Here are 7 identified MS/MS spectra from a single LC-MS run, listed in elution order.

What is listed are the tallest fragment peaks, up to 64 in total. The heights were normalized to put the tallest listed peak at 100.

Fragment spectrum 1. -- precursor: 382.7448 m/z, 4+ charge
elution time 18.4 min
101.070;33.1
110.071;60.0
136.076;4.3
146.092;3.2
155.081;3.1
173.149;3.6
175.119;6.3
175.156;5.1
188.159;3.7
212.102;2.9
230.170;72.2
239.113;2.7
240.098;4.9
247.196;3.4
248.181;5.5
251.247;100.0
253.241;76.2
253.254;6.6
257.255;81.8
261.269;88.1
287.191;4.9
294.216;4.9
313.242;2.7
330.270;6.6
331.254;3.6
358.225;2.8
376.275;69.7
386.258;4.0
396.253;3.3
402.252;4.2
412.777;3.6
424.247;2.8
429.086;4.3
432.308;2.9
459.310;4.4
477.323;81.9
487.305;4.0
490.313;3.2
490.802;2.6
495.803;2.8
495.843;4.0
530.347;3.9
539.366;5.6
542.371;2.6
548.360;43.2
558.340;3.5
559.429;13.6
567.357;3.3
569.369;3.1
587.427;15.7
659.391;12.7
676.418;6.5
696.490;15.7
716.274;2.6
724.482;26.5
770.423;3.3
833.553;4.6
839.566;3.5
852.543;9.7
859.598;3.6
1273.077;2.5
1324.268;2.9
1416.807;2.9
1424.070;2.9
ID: [+229.1629]-K[+229.1629]HQQATK[+229.1629]
Est. probability: 0.99
Other possibilities: none in contention
Molecular formula: C59[13C]12H121N16[15N]3O17 | Intensity explained: 48% | From protein: Ubiquitin carboxyl-terminal hydrolase (MGAL_10B046550, A0A8B6DHW2) | Location: 607-613 | Residues the ladder does not order: none
Peak annotations:
m/z 376.275: y1
m/z 477.323: y2
m/z 548.360: y3
m/z 676.418: y4
m/z 587.427: b1
m/z 294.216: b1²⁺
m/z 724.482: b2
m/z 852.543: b3
m/z 490.802: b4²⁺
m/z 459.310: y2-H2O
m/z 530.347: y3-H2O
m/z 659.391: y4-NH3
m/z 559.429: a1
m/z 696.490: a2
m/z 101.070: Q immonium
m/z 110.071: H immonium
m/z 230.170: whole tag

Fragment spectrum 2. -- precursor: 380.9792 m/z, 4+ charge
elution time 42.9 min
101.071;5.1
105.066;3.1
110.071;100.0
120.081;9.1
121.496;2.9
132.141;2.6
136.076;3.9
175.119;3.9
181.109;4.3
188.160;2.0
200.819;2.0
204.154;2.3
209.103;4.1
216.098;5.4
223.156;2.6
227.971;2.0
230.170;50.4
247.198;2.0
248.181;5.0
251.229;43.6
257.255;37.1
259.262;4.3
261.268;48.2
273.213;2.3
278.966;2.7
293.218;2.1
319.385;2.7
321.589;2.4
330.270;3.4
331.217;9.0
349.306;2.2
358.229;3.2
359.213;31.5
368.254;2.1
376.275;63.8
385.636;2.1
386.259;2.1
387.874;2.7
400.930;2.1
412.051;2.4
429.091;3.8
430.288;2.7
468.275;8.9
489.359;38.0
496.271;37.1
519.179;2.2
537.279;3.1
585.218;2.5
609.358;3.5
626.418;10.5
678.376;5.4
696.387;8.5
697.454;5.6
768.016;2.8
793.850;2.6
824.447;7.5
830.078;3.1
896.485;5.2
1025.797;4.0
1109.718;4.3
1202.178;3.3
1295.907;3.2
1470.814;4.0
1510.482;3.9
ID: [+229.1629]-EHLSQAHIK[+229.1629]
Est. probability: 0.99
Other possibilities: none in contention
Molecular formula: C62[13C]8H115N17[15N]2O18 | Intensity explained: 60% | Residues the ladder does not order: none
Peak annotations:
m/z 376.275: y1
m/z 489.359: y2
m/z 626.418: y3
m/z 697.454: y4
m/z 359.213: b1
m/z 496.271: b2
m/z 609.358: b3
m/z 696.387: b4
m/z 824.447: b5
m/z 678.376: b4-H2O
m/z 331.217: a1
m/z 468.275: a2
m/z 181.109: int. AH-CO
m/z 209.103: int. AH
m/z 216.098: int. SQ
m/z 101.071: Q immonium
m/z 110.071: H immonium
m/z 230.170: whole tag

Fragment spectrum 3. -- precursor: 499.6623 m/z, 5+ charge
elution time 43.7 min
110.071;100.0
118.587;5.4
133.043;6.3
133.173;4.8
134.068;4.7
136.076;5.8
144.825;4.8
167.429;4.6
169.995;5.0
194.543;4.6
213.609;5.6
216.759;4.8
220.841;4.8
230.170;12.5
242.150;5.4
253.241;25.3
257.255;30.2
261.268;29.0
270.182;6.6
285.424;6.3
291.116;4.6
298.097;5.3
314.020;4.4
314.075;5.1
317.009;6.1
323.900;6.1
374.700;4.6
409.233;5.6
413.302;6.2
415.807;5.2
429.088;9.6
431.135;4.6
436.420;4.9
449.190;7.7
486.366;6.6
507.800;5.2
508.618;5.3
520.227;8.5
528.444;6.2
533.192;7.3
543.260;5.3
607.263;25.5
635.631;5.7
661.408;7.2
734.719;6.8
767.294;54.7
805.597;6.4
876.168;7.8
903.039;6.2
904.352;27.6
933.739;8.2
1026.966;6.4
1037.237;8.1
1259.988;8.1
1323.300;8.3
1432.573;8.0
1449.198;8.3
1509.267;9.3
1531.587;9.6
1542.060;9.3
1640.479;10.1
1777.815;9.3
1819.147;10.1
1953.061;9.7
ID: [+229.1629]-TK[+229.1629]DPNHAAVVVHC[+57.0215]SAGC[+57.0215]GR
Est. probability: 0.90
Other possibilities: none in contention
Molecular formula: C98[13C]8H174N32[15N]2O31S2 | Intensity explained: 39% | From protein: protein-tyrosine-phosphatase (MGAL_10B063198, A0A8B6H169) | Location: 225-243 | Residues the ladder does not order: T1-N5, H6-V11, G16-R19
Peak annotations:
m/z 449.190: y4
m/z 520.227: y5
m/z 607.263: y6
m/z 767.294: y7
m/z 904.352: y8
m/z 507.800: b5²⁺
m/z 242.150: int. AAV
m/z 270.182: int. AVV
m/z 110.071: H immonium
m/z 133.043: C(cam) immonium
m/z 230.170: whole tag

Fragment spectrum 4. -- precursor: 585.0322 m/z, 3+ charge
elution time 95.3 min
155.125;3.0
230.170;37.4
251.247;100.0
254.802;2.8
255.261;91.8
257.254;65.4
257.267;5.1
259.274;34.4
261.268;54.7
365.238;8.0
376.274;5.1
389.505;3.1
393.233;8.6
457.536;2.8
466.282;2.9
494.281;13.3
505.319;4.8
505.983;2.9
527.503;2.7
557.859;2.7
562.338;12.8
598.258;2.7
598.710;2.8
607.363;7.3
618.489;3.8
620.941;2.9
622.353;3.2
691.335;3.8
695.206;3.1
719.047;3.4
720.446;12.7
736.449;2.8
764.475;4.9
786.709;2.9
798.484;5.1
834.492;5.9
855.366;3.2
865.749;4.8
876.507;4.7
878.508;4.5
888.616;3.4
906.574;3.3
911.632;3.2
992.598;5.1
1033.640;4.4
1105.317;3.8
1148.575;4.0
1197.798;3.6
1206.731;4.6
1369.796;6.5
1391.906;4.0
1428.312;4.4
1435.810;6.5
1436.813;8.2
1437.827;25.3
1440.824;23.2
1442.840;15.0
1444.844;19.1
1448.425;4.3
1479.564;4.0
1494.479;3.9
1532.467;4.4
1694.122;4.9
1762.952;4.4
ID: [+229.1629]-YTILNK[+229.1629]GEK[+229.1629]
Est. probability: 0.90
Other possibilities: none in contention
Molecular formula: C72[13C]12H140N15[15N]3O21 | Intensity explained: 17% | From protein: Cytochrome c oxidase subunit 5b (MGAL_10B081062, A0A8B6G2D2) | Location: 156-164 | Residues the ladder does not order: none
Peak annotations:
m/z 376.274: y1
m/z 505.319: y2
m/z 562.338: y3
m/z 1033.640: y5
m/z 393.233: b1
m/z 494.281: b2
m/z 607.363: b3
m/z 720.446: b4
m/z 834.492: b5
m/z 365.238: a1
m/z 466.282: a2
m/z 230.170: whole tag

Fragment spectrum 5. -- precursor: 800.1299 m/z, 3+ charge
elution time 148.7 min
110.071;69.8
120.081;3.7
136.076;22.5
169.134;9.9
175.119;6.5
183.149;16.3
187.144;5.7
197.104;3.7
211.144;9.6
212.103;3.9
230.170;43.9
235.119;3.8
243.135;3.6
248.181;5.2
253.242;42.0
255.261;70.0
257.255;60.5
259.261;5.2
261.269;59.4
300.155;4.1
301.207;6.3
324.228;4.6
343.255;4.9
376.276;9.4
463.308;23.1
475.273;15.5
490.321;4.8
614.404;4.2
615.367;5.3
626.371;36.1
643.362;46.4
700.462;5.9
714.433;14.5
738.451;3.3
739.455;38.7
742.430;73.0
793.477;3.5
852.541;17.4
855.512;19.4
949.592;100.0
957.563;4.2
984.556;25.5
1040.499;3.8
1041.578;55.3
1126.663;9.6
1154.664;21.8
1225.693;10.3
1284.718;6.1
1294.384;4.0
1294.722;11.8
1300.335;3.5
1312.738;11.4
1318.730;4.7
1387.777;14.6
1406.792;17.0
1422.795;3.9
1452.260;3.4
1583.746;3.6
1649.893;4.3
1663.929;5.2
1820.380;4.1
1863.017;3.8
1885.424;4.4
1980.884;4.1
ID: [+229.1629]-GTSPAVLEGIASHPILYSK[+229.1629]
Est. probability: 0.99
Other possibilities: none in contention
Molecular formula: C104[13C]8H182N24[15N]2O31 | Intensity explained: 64% | From protein: Paramyosin (catchin, Q9U0S5) | Location: 101-119 | Residues the ladder does not order: G1-S3, P4-A5
Peak annotations:
m/z 376.276: y1
m/z 463.308: y2
m/z 626.371: y3
m/z 739.455: y4
m/z 852.541: y5
m/z 949.592: y6
m/z 475.273: b3
m/z 643.362: b5
m/z 742.430: b6
m/z 855.512: b7
m/z 984.556: b8
m/z 1041.578: b9
m/z 1154.664: b10
m/z 1225.693: b11
m/z 1312.738: b12
m/z 1294.722: b12-H2O
m/z 615.367: a5
m/z 714.433: a6
m/z 1126.663: a10
m/z 183.149: int. PI-CO
m/z 211.144: int. PI
m/z 235.119: int. HP
m/z 243.135: int. LE
m/z 300.155: int. LEG
m/z 324.228: int. PIL
m/z 110.071: H immonium
m/z 136.076: Y immonium
m/z 230.170: whole tag

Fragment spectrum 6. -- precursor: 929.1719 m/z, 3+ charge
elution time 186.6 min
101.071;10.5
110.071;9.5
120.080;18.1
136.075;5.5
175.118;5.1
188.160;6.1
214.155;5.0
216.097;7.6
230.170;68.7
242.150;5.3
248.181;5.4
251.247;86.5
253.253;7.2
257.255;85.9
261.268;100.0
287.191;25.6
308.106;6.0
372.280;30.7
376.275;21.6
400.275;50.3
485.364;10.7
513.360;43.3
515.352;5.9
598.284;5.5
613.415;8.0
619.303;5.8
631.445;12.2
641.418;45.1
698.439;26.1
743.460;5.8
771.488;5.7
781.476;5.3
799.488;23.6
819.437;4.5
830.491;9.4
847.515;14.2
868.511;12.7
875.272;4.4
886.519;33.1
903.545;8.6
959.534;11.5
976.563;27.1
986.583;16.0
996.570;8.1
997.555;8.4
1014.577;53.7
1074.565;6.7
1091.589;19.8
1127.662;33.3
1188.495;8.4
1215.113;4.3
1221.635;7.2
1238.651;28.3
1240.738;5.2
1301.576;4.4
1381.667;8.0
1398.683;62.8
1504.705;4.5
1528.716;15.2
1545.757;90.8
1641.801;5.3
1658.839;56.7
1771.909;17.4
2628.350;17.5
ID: [+229.1629]-GILQGTSQLLFC[+57.0215]FDESEVRK[+229.1629]
Est. probability: 0.99
Other possibilities: none in contention
Molecular formula: C118[13C]8H203N29[15N]2O37S | Intensity explained: 72% | From protein: Vinculin (MGAL_10B058989, A0A8B6BJ49) | Location: 113-132 | Residues the ladder does not order: S16-E17, V18-R19
Peak annotations:
m/z 376.275: y1
m/z 631.445: y3
m/z 847.515: y5
m/z 976.563: y6
m/z 1091.589: y7
m/z 1238.651: y8
m/z 1398.683: y9
m/z 1545.757: y10
m/z 1658.839: y11
m/z 1771.909: y12
m/z 287.191: b1
m/z 400.275: b2
m/z 513.360: b3
m/z 641.418: b4
m/z 698.439: b5
m/z 799.488: b6
m/z 886.519: b7
m/z 1014.577: b8
m/z 1127.662: b9
m/z 1240.738: b10
m/z 515.352: y2-NH3
m/z 743.460: y4-NH3
m/z 830.491: y5-NH3
m/z 959.534: y6-NH3
m/z 1074.565: y7-NH3
m/z 1221.635: y8-NH3
m/z 1381.667: y9-NH3
m/z 1528.716: y10-NH3
m/z 1641.801: y11-NH3
m/z 781.476: b6-H2O
m/z 868.511: b7-H2O
m/z 996.570: b8-H2O
m/z 997.555: b8-NH3
m/z 372.280: a2
m/z 485.364: a3
m/z 771.488: a6
m/z 986.583: a8
m/z 214.155: int. LQ-CO
m/z 216.097: int. SQ
m/z 242.150: int. LQ
m/z 308.106: int. FC[+57.0215]
m/z 101.071: Q immonium
m/z 120.080: F immonium
m/z 230.170: whole tag

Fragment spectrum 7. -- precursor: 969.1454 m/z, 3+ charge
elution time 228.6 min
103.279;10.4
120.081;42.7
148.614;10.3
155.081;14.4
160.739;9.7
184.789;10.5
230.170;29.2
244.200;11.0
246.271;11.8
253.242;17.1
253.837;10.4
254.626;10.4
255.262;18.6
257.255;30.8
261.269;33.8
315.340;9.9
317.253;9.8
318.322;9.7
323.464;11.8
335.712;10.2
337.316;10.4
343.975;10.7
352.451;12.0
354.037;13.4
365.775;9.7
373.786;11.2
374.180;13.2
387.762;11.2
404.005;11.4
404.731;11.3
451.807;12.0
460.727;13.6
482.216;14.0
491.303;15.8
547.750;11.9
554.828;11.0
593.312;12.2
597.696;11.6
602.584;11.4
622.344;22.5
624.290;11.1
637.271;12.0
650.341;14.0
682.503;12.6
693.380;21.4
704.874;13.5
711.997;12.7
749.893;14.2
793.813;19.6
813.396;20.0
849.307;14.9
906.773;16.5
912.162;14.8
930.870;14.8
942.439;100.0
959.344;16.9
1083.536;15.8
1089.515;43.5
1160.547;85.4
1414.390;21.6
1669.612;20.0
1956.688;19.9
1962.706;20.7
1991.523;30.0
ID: [+229.1629]-TFDGYEFAFPGLC[+57.0215]TYTLAMDK[+229.1629]
Est. probability: 0.90
Other possibilities: none in contention
Molecular formula: C129[13C]8H199N25[15N]2O38S2 | Intensity explained: 35% | From protein: SCO-spondin (MGAL_10B040589, A0A8B6DPQ0) | Location: 240-260 | Residues the ladder does not order: T1-D3, F9-L17, D20-K21
Peak annotations:
m/z 491.303: y2
m/z 622.344: y3
m/z 693.380: y4
m/z 593.312: b3
m/z 650.341: b4
m/z 813.396: b5
m/z 942.439: b6
m/z 1089.515: b7
m/z 1160.547: b8
m/z 120.081: F immonium
m/z 230.170: whole tag

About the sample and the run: The sample material stems from Mytilus galloprovincialis. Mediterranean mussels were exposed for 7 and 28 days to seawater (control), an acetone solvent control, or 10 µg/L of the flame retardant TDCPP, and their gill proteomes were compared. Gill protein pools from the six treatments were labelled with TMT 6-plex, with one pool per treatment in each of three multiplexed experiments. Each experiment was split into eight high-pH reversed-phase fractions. Sample conditions: run type: fraction series; material: gills; mixed conditions: control, solvent control (acetone) and TDCPP 10 µg/L at 7 and 28 days; extract: high pH reversed-phase peptide fraction; fraction: fraction 7. The enzyme used for digestion was trypsin. Recorded on LTQ Orbitrap Elite.